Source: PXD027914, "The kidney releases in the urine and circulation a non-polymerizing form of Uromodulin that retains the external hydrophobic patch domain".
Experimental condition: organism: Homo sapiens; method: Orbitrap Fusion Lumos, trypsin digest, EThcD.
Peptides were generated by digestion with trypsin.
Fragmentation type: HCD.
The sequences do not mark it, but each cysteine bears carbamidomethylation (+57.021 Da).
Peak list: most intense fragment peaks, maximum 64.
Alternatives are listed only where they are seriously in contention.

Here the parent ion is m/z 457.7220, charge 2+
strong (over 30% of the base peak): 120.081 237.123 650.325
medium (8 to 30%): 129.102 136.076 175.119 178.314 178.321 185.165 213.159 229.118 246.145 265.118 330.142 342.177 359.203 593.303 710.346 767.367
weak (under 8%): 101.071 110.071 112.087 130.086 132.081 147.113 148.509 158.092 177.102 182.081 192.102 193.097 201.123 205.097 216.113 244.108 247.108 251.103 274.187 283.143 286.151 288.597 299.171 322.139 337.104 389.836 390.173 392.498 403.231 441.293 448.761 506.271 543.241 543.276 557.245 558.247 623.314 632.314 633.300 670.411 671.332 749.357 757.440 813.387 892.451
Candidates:
1. FGSGYEVR (prob. 99%)
Elemental formula: C41H59N11O13; Calculated monoisotopic mass: 913.4294 Da; Cleavages seen: 6 of 7; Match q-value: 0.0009; Order not fixed by the main ion series: G4-Y5
Annotated peaks:
175.119 y1
274.187 y2
403.231 y3
623.314 y5
710.346 y6
767.367 y7
205.097 b2
158.092 y1-NH3
749.357 y7-H2O
177.102 a2
112.087 imm R-NH3
120.081 imm F
136.076 imm Y